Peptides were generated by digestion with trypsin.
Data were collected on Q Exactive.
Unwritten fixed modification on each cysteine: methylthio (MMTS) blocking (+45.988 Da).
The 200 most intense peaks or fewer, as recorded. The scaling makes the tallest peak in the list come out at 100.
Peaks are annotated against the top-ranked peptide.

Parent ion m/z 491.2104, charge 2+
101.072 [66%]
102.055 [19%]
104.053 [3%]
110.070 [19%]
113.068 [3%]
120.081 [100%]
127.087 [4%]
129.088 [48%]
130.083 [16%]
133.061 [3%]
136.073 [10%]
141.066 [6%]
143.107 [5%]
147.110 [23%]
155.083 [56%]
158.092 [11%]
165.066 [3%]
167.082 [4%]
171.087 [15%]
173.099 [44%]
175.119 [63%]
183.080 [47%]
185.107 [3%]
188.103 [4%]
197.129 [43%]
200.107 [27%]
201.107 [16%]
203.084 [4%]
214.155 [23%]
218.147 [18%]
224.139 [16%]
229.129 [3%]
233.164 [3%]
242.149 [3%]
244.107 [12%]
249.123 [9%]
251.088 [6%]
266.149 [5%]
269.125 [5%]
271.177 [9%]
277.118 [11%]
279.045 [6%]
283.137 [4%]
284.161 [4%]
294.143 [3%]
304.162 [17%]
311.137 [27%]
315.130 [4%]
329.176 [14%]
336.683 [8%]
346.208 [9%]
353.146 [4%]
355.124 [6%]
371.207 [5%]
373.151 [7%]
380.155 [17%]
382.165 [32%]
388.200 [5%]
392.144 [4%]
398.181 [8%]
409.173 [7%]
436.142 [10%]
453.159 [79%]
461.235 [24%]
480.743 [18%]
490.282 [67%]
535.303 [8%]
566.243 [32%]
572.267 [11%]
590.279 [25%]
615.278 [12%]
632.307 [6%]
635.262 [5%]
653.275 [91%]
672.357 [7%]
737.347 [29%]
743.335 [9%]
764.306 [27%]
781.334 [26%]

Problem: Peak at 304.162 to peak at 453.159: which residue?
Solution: The residue mass of cysteine (C) with methylthio (MMTS) blocking is 148.997, which matches the gap of 148.997.

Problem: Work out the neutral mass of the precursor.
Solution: (m/z − 1.00728) × 2 = 980.406 Da.

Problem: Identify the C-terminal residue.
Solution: Arginine (R).

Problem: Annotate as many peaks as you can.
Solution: 175.119 = y1 +R | 304.162 = y2 +E | 453.159 = y3 +C | 566.243 = y4 +I | 653.275 = y5 +S | 781.334 = y6 +Q | 158.092 = y1-NH3 | 635.262 = y5-H2O | 764.306 = y6-NH3 | 382.165 = y6-H2O^2+ | 311.137 = b3-H2O | 102.055 = a1 | 101.072 = immonium Q

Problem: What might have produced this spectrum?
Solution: EAQSICER
Estimated confidence: 99%

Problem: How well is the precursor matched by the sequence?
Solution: Calculated m/z 491.2101 implies an error of +0.7 ppm.

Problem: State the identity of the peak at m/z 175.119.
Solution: Identity of m/z 175.119: y1 - the last residue (R), charge 1+.

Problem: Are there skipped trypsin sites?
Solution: None were missed.

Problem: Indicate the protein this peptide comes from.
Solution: AP complex subunit beta (AP1B1, A0A8V0X519), residues 236 to 243; it is shared, with other genes numbering 1.